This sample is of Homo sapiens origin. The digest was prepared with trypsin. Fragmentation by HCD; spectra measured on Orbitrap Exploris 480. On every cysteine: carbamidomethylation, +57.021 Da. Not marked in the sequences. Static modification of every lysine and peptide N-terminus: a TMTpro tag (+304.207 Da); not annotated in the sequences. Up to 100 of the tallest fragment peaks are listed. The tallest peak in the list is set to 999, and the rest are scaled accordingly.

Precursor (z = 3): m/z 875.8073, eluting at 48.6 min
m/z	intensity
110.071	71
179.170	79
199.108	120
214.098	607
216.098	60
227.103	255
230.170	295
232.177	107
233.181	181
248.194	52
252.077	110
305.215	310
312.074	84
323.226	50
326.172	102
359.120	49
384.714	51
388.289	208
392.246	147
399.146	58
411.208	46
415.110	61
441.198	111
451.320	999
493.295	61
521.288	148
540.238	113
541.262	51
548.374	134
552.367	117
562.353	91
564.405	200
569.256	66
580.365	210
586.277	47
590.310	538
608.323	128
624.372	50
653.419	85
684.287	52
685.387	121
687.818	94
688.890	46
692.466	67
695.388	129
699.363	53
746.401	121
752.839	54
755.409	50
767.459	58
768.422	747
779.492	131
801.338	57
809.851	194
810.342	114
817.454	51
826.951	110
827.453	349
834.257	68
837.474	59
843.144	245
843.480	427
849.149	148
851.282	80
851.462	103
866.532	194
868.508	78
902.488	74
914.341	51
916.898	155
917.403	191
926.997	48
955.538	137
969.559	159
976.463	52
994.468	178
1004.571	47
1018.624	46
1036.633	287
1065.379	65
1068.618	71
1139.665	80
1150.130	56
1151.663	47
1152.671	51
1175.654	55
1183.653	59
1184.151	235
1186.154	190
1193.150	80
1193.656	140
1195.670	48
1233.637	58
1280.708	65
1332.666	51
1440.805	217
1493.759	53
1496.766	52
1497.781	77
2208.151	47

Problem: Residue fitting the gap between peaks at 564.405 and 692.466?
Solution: Here the gap is 128.061, a match for glutamine (Q) with its residue mass of 128.059.

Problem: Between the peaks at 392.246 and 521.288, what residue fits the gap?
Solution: The step is 129.042; glutamate (E) has residue mass 129.043 and matches it.

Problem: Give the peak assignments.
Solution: 451.320 = y1, 564.405 = y2, 692.466 = y3, 779.492 = y4, 866.532 = y5, 1036.633 = y7, 1151.663 = y8, 1280.708 = y9, 969.559 = y12(2+), 392.246 = b1, 521.288 = b2, 1018.624 = y7-18, 590.310 = b3-98, 624.372 = b6-98(2+), 688.890 = b7-98(2+), 746.401 = b8-98(2+), 493.295 = a2, 843.144 = precursor-98(3+), 902.488 = PQKED internal, 305.215 = intact tag, 843.480 = precursor-98(3+) 13C, 1152.671 = y8 13C

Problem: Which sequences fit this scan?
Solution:
- SES(ph)PQKEDGLSSQLK (prob. 0.99)

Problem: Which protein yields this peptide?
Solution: Msx2-interacting protein (SPEN, Q96T58), residues 2124 to 2138.